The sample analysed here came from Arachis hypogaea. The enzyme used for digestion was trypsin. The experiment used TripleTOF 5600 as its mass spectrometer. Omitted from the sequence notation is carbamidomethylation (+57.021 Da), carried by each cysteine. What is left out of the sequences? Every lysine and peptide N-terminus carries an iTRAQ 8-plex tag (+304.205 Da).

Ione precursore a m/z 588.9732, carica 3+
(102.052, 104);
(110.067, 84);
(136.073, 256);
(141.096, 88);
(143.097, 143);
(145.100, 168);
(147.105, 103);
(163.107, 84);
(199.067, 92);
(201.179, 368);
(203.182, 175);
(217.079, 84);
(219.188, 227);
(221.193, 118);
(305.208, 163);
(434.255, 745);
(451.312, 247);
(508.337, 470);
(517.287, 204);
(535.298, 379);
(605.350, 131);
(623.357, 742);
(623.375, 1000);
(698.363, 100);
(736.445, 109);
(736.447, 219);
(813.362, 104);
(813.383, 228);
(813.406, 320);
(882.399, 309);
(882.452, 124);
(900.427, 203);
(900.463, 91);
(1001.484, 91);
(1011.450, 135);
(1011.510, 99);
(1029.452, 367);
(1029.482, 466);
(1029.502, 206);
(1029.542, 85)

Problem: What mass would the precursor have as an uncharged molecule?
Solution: 1763.898 Da, the result of (m/z minus 1.00728) times 3.

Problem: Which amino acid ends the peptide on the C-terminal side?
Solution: K = lysine.

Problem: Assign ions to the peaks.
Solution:
- 451.312: y1
- 508.337: y2
- 623.375: y3
- 736.447: y4
- 434.255: b1
- 535.298: b2
- 698.363: b3
- 813.383: b4
- 900.427: b5
- 1029.482: b6
- 605.350: y3-H2O
- 517.287: b2-H2O
- 882.399: b5-H2O
- 1011.450: b6-H2O
- 217.079: internal SE
- 136.073: imm(Y)

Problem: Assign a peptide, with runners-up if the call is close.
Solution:
1. ETYDSELN[Deamidated]GK 0.99